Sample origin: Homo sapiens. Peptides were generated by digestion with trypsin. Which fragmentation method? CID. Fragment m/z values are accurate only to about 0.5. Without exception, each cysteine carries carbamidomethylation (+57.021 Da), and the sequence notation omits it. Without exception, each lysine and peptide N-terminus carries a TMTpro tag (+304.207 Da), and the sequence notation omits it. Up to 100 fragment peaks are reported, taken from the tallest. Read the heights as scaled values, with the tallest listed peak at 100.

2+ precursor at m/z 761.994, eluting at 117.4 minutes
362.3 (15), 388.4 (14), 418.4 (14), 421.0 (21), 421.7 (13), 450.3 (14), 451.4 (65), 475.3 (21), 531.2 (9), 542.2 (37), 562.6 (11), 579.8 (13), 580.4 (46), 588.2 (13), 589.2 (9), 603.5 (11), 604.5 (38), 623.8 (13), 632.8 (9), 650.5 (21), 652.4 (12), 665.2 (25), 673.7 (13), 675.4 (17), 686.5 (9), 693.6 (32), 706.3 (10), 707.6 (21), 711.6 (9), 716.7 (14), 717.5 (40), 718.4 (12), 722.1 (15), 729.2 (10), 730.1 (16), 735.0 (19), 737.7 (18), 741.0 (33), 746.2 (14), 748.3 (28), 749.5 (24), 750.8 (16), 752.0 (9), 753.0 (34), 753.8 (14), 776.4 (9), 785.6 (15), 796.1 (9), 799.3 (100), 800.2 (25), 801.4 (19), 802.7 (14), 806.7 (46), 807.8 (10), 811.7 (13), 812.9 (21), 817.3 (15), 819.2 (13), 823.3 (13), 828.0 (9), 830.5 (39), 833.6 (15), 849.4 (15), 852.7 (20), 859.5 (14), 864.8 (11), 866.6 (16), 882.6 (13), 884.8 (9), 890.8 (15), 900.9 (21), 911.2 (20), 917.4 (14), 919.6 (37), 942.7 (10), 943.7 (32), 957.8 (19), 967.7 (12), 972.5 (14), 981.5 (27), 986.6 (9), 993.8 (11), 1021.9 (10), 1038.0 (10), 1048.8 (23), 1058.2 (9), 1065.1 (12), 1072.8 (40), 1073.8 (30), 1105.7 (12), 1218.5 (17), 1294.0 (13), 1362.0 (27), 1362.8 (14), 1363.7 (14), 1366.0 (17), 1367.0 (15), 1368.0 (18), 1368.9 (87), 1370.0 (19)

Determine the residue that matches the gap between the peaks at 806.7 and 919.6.
Gap of 112.9 observed, consistent with residue mass 113.1 for leucine or isoleucine (L/I).

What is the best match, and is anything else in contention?
GIEILLEK, almost certain, 98%

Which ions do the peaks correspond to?
- b1, 362.3
- y1, 451.4
- b2, 475.3
- y2, 580.4
- b3, 604.5
- y3, 693.6
- b4, 717.5
- b4+i, 718.4
- precursor-18^2, 753.0
- y4, 806.7
- y4+i, 807.8
- b5, 830.5
- y5, 919.6
- b6, 943.7
- y6, 1048.8
- b7, 1072.8
- b7+i, 1073.8

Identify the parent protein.
Pumilio homolog 3 (PUM3, Q15397), residues 638 to 645.